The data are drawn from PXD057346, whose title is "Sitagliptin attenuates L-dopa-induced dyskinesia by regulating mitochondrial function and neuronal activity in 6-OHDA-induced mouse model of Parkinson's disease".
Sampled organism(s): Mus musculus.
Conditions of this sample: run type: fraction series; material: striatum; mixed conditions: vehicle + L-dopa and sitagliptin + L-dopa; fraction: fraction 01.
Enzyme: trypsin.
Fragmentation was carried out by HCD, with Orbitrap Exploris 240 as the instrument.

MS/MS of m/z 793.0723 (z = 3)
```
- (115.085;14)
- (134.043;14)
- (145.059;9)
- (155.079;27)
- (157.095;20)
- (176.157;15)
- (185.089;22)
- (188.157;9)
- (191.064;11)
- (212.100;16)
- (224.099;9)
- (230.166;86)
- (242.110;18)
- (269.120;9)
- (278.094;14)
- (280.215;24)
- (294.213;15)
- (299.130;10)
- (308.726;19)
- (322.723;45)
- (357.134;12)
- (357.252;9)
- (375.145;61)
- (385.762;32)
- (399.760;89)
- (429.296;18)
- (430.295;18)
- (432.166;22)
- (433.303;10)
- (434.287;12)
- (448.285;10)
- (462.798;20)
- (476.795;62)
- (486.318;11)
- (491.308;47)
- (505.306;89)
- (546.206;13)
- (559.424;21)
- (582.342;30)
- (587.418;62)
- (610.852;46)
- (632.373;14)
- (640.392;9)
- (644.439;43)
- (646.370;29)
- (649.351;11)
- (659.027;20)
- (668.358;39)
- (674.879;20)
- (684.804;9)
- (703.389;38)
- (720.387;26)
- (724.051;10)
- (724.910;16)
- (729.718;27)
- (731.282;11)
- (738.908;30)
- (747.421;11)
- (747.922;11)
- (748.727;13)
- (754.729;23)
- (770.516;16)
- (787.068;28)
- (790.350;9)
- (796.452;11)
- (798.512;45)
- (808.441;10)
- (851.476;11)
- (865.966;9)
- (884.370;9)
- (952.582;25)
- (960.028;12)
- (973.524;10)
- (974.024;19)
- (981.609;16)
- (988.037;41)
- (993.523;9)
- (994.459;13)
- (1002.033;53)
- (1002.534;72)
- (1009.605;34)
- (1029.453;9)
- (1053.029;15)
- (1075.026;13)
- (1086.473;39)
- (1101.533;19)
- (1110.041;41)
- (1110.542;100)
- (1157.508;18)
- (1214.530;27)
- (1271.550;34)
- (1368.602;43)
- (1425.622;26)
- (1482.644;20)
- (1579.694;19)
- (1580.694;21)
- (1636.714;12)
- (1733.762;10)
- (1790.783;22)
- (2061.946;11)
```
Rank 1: (+229.16)-K(+229.16)GPGPGGPGGAGGAR(+14.02)GGAGGGPSGD
Probability correct: 0.90
PTMs: a TMT 6/10/11-plex tag on the N-terminus, a TMT 6/10/11-plex tag on K1 and methylation on R15 | Calculated monoisotopic mass: 2376.2300 Da | Precursor error: -14.7 ppm | Bond coverage: 21 of 24 | Protein: Neurogranin (Nrgn, P60761) | Measured neutral mass: 2376.195 Da | Order not shown by the fragments: G16-A18
Interpreted peaks:
- 134.043: y1
- 145.059: SG internal
- 155.079: GP internal
- 157.095: PS-28 internal
- 185.089: PS internal
- 191.064: y2
- 212.100: GPG internal
- 224.099: GPS-18 internal
- 230.166: whole tag
- 242.110: GPS internal
- 269.120: GPGG internal
- 278.094: y3
- 294.213: b1(2+)
- 299.130: GGPS internal
- 322.723: b2(2+)
- 357.134: y4-18
- 375.145: y4
- 399.760: b4(2+)
- 432.166: y5
- 448.285: b5(2+)
- 476.795: b6(2+)
- 505.306: b7(2+)
- 546.206: y7
- 559.424: a1
- 582.342: b9(2+)
- 587.418: b1
- 610.852: b10(2+)
- 644.439: b2
- 646.370: b11(2+)
- 674.879: b12(2+)
- 684.804: y18(2+)
- 703.389: b13(2+)
- 731.282: y10
- 738.908: b14(2+)
- 770.516: a4
- 787.068: precursor-18(3+)
- 790.350: y21(2+)
- 798.512: b4
- 884.370: y11-17
- 952.582: b6
- 973.524: b20(2+)
- 974.024: b20(2+) isotope
- 981.609: a7
- 993.523: b21-17(2+)
- 1002.033: b21(2+)
- 1002.534: b21(2+) isotope
- 1009.605: b7
- 1029.453: y13
- 1086.473: y14
- 1157.508: y15
- 1214.530: y16
- 1271.550: y17
- 1368.602: y18
- 1425.622: y19
- 1482.644: y20
- 1579.694: y21
- 1580.694: y21 isotope
- 1636.714: y22
- 1733.762: y23
- 1790.783: y24